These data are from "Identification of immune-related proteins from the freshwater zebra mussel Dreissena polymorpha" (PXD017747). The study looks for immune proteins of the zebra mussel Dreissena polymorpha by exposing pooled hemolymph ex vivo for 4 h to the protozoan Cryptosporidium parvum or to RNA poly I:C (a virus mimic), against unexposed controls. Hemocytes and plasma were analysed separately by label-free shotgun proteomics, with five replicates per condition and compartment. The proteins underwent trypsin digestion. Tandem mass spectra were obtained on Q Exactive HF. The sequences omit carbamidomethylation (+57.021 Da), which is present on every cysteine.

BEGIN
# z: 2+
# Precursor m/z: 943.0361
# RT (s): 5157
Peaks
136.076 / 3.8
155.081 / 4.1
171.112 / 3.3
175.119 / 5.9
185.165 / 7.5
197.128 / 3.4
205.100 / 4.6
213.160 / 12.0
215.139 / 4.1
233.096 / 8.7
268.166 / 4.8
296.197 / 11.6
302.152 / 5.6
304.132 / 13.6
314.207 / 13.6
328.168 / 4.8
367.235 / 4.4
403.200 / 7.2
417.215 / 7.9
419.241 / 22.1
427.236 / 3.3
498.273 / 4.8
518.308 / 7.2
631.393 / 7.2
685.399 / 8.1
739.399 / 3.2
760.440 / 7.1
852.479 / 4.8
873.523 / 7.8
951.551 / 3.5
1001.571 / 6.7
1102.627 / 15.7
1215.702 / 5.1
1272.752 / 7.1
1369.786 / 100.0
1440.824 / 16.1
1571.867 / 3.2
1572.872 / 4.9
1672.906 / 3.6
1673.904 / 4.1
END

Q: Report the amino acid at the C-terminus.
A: Arginine, written R.

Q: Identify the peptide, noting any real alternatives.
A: VLTMAPGLTQLEIVPFR (almost certain, 99%)

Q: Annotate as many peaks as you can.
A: 155.081 = int(PG), 171.112 = int(GL), 175.119 = y1, 185.165 = a2, 197.128 = int(VP), 205.100 = int(TM-CO), 213.160 = b2, 215.139 = int(LT), 233.096 = int(TM), 268.166 = int(PGL), 296.197 = b3-H2O, 304.132 = int(TMA), 314.207 = b3, 417.215 = int(LTMA), 419.241 = y3, 427.236 = b4-H2O, 498.273 = b5-H2O, 518.308 = y4, 631.393 = y5, 685.399 = y12²⁺, 760.440 = y6, 873.523 = y7, 1001.571 = y8, 1102.627 = y9, 1215.702 = y10, 1272.752 = y11, 1369.786 = y12, 1440.824 = y13, 1571.867 = y14, 1572.872 = y14 iso1, 1672.906 = y15, 1673.904 = y15 iso1

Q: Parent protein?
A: Uncharacterized protein (DPMN_027140, A0A9D4LU75), residues 528 to 544.

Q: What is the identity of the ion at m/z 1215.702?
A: m/z 1215.702 = y10; the last 10 residues (LTQLEIVPFR), charge 1+.

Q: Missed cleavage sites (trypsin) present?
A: Missed sites: 0.

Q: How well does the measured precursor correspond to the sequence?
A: By calculation the m/z is 943.0344, which means an error of +1.8 ppm.